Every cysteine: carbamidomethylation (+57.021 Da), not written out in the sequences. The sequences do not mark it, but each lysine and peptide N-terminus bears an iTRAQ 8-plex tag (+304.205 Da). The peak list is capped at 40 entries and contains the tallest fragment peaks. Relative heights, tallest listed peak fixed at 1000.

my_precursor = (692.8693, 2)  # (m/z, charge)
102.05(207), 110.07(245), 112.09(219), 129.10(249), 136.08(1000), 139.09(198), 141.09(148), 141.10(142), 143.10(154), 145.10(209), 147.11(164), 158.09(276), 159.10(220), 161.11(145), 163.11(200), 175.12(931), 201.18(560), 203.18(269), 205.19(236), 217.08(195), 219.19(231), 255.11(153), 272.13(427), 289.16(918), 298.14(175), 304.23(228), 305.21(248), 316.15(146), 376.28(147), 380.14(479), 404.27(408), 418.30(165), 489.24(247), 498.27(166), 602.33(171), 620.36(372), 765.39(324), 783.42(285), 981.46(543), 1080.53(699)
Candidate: VSEYIAENR (99%)
Modified residues: only the fixed ones
Precursor error: -4.4 ppm
Share of listed intensity explained: 58%
Precursor neutral mass: 1383.724 Da
Order not fixed by the main ion series: S2-E3, A6-E7
Peak assignments: 102.05 imm(E); 112.09 imm(R-NH3); 136.08 imm(Y); 158.09 y1-NH3; 175.12 y1; 217.08 SE internal; 272.13 y2-NH3; 289.16 y2; 305.21 tag ion; 380.14 SEY internal; 404.27 b1; 489.24 y4; 602.33 y5; 620.36 b3; 765.39 y6; 783.42 b4; 981.46 y8

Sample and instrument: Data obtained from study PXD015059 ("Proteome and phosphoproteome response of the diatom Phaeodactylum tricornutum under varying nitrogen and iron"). The sample under study is from Phaeodactylum tricornutum. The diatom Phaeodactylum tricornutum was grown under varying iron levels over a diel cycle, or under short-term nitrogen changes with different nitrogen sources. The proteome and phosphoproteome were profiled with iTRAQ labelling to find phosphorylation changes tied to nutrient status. Sample details: material: cells; fraction: fraction 2. Acquisition was done on LTQ Orbitrap Velos.